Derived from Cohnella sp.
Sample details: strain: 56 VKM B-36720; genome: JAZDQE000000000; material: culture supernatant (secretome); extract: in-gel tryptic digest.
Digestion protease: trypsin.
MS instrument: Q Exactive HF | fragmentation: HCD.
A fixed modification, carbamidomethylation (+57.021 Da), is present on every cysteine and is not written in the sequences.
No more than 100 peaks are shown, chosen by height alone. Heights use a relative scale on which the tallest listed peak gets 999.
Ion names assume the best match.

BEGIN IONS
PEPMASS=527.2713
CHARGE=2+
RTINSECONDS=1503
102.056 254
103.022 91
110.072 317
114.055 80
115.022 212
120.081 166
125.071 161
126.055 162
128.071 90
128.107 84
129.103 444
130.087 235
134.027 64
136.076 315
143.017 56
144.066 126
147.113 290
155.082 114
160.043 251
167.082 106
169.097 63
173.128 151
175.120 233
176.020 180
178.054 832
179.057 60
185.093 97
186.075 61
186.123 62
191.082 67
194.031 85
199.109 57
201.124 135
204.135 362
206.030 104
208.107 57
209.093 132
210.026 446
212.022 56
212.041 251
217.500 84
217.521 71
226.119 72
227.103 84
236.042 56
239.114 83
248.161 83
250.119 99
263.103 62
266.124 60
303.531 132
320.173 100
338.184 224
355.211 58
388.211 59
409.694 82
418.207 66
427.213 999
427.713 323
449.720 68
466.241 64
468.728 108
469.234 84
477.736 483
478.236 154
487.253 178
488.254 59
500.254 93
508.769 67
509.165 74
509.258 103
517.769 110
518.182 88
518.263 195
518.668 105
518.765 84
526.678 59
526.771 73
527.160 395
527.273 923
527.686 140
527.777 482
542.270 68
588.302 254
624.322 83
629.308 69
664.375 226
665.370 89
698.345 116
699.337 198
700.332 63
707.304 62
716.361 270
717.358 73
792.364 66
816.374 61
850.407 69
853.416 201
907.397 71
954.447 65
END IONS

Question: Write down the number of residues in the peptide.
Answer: Its length is 10 residues.

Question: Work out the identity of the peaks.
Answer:
ion	m/z
y1 +K	147.113
y2 +G	204.135
y5 +GPE	487.253
y6 +T	588.302
y7 +Q	716.361
y8 +H	853.416
y8++	427.213
y9++ +T	477.736
b2 +VT	201.124
b3 +H	338.184
b4 +Q	466.241
b8	850.407
y1-H2O	129.103
y1-NH3	130.087
y2-H2O	186.123
y7-H2O	698.345
y7-NH3	699.337
y8-H2O++	418.207
y9-H2O++	468.728
b3-H2O	320.173
a2	173.128
precursor-H2O++	518.263
precursor++	527.273
imm(E)	102.056
imm(H)	110.072
y8++ isotope	427.713
y9-H2O++ isotope	469.234
y9++ isotope	478.236
y5 isotope	488.254
precursor-H2O++ isotope	518.765
precursor++ isotope	527.777

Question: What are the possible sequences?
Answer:
* VTHQTGPEGK (confidence 99%)

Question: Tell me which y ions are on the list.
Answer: y1, y2, y5, y6, y7, y8 and y9.

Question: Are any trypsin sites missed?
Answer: None present.